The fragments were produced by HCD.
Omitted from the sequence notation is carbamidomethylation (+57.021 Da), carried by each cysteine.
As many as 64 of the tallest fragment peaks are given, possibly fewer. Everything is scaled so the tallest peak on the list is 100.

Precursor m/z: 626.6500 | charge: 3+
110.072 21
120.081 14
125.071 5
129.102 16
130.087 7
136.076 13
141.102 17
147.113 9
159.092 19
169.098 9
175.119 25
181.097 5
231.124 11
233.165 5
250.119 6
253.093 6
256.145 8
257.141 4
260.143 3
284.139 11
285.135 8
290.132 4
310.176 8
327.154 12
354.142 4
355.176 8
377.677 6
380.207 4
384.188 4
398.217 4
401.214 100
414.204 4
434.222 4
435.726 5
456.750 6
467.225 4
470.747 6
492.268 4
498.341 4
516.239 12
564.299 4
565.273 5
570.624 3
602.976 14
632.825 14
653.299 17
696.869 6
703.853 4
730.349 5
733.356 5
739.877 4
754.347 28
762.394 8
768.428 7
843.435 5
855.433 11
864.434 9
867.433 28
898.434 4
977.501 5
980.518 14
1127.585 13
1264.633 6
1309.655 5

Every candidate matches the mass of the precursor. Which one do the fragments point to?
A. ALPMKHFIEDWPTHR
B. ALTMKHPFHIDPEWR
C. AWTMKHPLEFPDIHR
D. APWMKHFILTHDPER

Choice D (APWMKHFILTHDPER).

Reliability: 90%
Ion assignments: 110.072 [immonium H] | 120.081 [immonium F] | 141.102 [a(2)] | 159.092 [immonium W] | 169.098 [b(2)] | 175.119 [y(1)] | 253.093 [HD internal] | 256.145 [PW-CO internal] | 257.141 [HF-CO internal] | 260.143 [MK internal] | 284.139 [PW internal] | 285.135 [HF internal] | 327.154 [y(5) 2+] | 354.142 [THD internal] | 355.176 [b(3)] | 377.677 [y(6) 2+] | 384.188 [y(3)-NH3] | 398.217 [HFI internal] | 401.214 [y(3)] | 434.222 [y(7) 2+] | 467.225 [LTHD internal] | 516.239 [y(4)] | 564.299 [y(9) 2+] | 570.624 [y(13) 3+] | 602.976 [y(14) 3+] | 632.825 [y(10) 2+] | 653.299 [y(5)] | 696.869 [y(11) 2+] | 733.356 [b(6)-H2O] | 754.347 [y(6)] | 762.394 [y(12) 2+] | 855.433 [y(13) 2+] | 867.433 [y(7)] | 898.434 [b(7)] | 980.518 [y(8)] | 1127.585 [y(9)] | 1264.633 [y(10)]